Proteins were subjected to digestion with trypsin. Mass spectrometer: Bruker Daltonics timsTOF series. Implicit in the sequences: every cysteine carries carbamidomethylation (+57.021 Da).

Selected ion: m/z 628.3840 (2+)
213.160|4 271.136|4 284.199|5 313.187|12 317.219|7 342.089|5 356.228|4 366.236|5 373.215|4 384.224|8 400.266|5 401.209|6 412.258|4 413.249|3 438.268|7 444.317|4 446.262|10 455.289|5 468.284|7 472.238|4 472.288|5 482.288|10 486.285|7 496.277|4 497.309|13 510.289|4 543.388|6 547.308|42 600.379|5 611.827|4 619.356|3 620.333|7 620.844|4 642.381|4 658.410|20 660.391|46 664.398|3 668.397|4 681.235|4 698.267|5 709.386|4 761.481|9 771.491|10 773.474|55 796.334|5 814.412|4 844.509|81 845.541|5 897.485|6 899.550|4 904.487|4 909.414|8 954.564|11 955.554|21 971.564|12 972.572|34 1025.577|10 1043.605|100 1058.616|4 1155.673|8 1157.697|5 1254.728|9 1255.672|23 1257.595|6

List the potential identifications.
VLAQAIITEGLK
P(correct): 99%

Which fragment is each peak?
b2 213.160, b3 284.199, int LAQ 313.187, y3 317.219, int LAQA 384.224, b4 412.258, y4 446.262, y5 547.308, y6-H2O 642.381, y6 660.391, y7 773.474, y8 844.509, y9-H2O 954.564, y9-NH3 955.554, y9 972.572, y10 1043.605

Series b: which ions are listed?
b2, b3 and b4.

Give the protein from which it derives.
Chaperonin GroEL (groEL, P0A6F7, Escherichia coli), residues 94 to 105.

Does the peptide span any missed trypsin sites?
The peptide contains none.